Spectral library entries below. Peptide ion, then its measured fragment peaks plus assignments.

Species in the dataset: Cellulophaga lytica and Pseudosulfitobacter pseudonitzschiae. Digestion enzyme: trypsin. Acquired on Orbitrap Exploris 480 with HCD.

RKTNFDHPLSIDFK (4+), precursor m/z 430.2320
110.071, 234 H immonium | 120.081, 460 F immonium | 129.102, 303 y1-H2O+ |
130.086, 158 y1-NH3+ | 147.113, 264 y1+ | 175.090, 90 |
183.149, 165 | 291.156, 89 | 294.182, 547 y2+ |
316.150, 94 internal SID | 360.030, 78 | 361.202, 213 |
381.209, 70 | 393.540, 135 | 399.544, 80 b10+++ |
409.209, 100 y3+ | 410.235, 122 y7++ | 427.718, 140 |
436.231, 533 | 441.220, 96 b7-H2O++ | 441.719, 99 b7-NH3++ |
450.228, 999 b7++ | 475.582, 65 b12+++ | 475.916, 71 b12+++ isotope |
498.754, 83 b8++ | 522.783, 65 | 526.288, 103 internal PLSID |
541.298, 69 | 545.304, 106 | 555.298, 107 b9++ |
571.312, 113 | 589.807, 220 b10-H2O++ | 598.813, 231 b10++ |
609.325, 287 y5+ | 658.391, 200 | 712.868, 102 b12++ |
722.412, 121 y6+ | 745.392, 67 | 762.391, 167 b6+ |
899.450, 109 b7+
Estimated confidence: confident, 99%

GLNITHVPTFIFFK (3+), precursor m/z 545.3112
110.071, 107 H immonium | 120.081, 184 F immonium | 129.102, 64 y1-H2O+ |
130.086, 46 y1-NH3+ | 143.118, 999 a2+ | 147.113, 86 y1+ |
171.113, 228 b2+ | 200.139, 138 internal LN-CO | 209.140, 43 internal HV-CO |
228.135, 73 internal LN | 237.134, 65 internal HV | 239.114, 137 internal TH |
285.156, 75 b3+ | 294.182, 131 y2+ | 338.182, 167 internal THV |
346.178, 40 internal PTF | 352.197, 60 internal ITH | 441.251, 184 y3+ |
448.231, 49 | 449.218, 42 | 450.259, 87 y7++ |
459.262, 49 internal PTFI | 466.241, 157 internal NITH | 537.313, 56 y4-NH3+ |
554.336, 81 y4+ | 565.310, 186 | 568.321, 66 y9++ |
568.812, 46 | 606.333, 52 internal PTFIF | 618.844, 105 y10++ |
701.405, 69 y5+ | 723.896, 61 y12-NH3++ | 732.406, 172 y12++ |
735.409, 43 | 802.453, 49 y6+ | 881.487, 47 y7-H2O+ |
899.504, 716 y7+ | 998.575, 172 y8+ | 1135.634, 80 y9+ |
1236.676, 57 y10+
Estimated confidence: confident, 99%

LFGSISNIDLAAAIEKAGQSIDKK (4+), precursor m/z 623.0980
120.081, 385 F immonium | 129.102, 317 y1-H2O+ | 136.076, 206 |
147.113, 137 y1+ | 201.124, 142 internal SI | 229.119, 154 internal ID |
233.165, 525 a2+ | 240.135, 133 | 261.160, 163 b2+ |
275.208, 326 y2+ | 300.159, 98 | 387.204, 123 b4-H2O+ |
430.195, 97 internal SNID | 518.299, 105 b5+ | 552.309, 111 y10++ |
552.810, 132 y10++ isotope | 608.854, 311 y11++ | 613.816, 98 |
614.309, 159 | 617.008, 183 | 644.369, 690 y12++ |
679.886, 999 y13++ | 684.399, 169 | 685.414, 262 |
701.369, 87 b7-H2O+ | 702.359, 119 | 715.404, 895 y14++ |
719.372, 259 b7+ | 770.415, 245 | 771.945, 448 y15++ |
775.431, 127 y7+ | 829.463, 957 y16++ | 846.470, 251 y8+ |
886.012, 194 y17++ | 943.515, 128 | 947.483, 383 b9+ |
974.562, 159 y9+ | 986.537, 417 y19++ | 1103.612, 128 y10+ |
1216.698, 86 y11+
Estimated confidence: confident, 99%

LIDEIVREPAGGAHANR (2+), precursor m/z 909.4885
101.048, 189 | 101.057, 760 | 101.103, 119 |
101.113, 414 | 110.071, 40 H immonium | 129.102, 35 |
175.119, 148 y1+ | 227.381, 38 | 471.246, 72 b4+ |
584.329, 51 b5+ | 674.370, 127 y13++ | 682.331, 48 y7+ |
729.884, 95 b14++ | 730.376, 83 y14-NH3++ | 730.865, 222 |
731.362, 295 | 738.887, 859 y14++ | 762.350, 47 |
796.400, 69 y15++ | 822.443, 37 | 830.925, 37 |
839.504, 66 b7+ | 850.431, 344 y9+ | 879.463, 169 |
889.367, 44 | 891.477, 37 | 891.968, 86 |
892.461, 127 | 900.485, 252 precursor-H2O++ | 900.975, 999 precursor-NH3++ |
940.539, 47 | 951.501, 36 | 968.541, 148 b8+ |
971.926, 48 | 979.474, 97 y10+ | 1118.537, 64 y11-NH3+ |
1217.608, 91 y12-NH3+ | 1321.711, 59 b13+ | 1643.871, 84 b16+ |
1661.895, 34
Estimated confidence: confident, 99%

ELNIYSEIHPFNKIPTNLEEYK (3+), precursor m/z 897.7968
110.071, 103 H immonium | 129.102, 80 y1-H2O+ | 175.119, 212 |
197.128, 155 | 200.139, 231 internal LN-CO | 215.139, 481 a2+ |
225.123, 187 b2-H2O+ | 228.135, 128 internal LN | 243.134, 192 b2+ |
310.177, 124 y2+ | 339.166, 575 b3-H2O+ | 357.177, 560 b3+ |
424.255, 207 | 439.219, 87 y3+ | 442.267, 98 a4+ |
452.251, 121 b4-H2O+ | 467.224, 92 internal SEIH | 470.261, 114 b4+ |
497.247, 119 y8++ | 630.289, 163 | 796.919, 166 y13++ |
856.445, 84 y14-H2O++ | 857.425, 86 | 865.449, 141 y14++ |
866.463, 91 | 881.417, 114 | 986.512, 92 y16++ |
993.489, 999 y8+ | 1030.033, 423 y17++ | 1044.525, 105 |
1045.522, 110 | 1103.057, 96 y18-NH3++ | 1106.573, 109 y9+ |
1111.568, 886 y18++ | 1113.032, 95 | 1116.548, 136 |
1168.107, 193 y19++ | 1225.126, 281 y20++ | 1229.644, 139 |
1592.836, 230 y13+
Estimated confidence: confident, 99%